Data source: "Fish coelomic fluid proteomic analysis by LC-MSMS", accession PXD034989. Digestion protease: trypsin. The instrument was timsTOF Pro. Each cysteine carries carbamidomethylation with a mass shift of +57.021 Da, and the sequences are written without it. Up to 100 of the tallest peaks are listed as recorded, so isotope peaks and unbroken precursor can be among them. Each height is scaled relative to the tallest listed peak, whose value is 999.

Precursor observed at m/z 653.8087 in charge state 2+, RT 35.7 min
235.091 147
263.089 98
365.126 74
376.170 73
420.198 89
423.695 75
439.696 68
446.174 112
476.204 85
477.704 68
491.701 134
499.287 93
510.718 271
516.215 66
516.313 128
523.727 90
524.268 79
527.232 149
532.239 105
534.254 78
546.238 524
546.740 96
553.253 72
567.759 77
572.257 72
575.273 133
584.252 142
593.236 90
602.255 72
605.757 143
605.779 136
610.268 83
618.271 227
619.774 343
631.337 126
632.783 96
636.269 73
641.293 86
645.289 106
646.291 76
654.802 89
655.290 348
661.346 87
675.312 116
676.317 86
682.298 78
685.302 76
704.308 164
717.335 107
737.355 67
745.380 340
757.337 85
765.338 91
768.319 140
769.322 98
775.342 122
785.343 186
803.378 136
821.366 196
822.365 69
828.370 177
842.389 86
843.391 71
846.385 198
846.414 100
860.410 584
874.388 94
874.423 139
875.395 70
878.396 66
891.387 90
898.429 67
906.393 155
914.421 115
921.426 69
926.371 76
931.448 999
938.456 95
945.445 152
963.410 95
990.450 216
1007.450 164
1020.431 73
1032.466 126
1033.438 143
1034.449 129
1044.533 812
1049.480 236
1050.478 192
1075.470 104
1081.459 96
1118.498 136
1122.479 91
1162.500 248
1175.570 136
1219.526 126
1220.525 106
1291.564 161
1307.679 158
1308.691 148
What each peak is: [(516.313, "y4"), (631.337, "y5 +D"), (745.380, "y6 +N"), (860.410, "y7 +D"), (931.448, "y8 +A"), (1044.533, "y9 +L"), (1175.570, "y10 +M"), (263.089, "b2 +MM"), (376.170, "b3 +L"), (499.287, "y4-NH3"), (842.389, "y7-H2O"), (914.421, "y8-NH3"), (235.091, "a2"), (645.289, "prec-NH3²⁺"), (843.391, "y7-H2O M+1")]
Possible peptides:
1. MMLADNDQQLK (confidence 99%)
Calculated mass: 1305.6057 Da
Mass error: -2.2 ppm
Bond coverage: 7 of 10
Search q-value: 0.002
Residues the ladder does not order: Q8-K11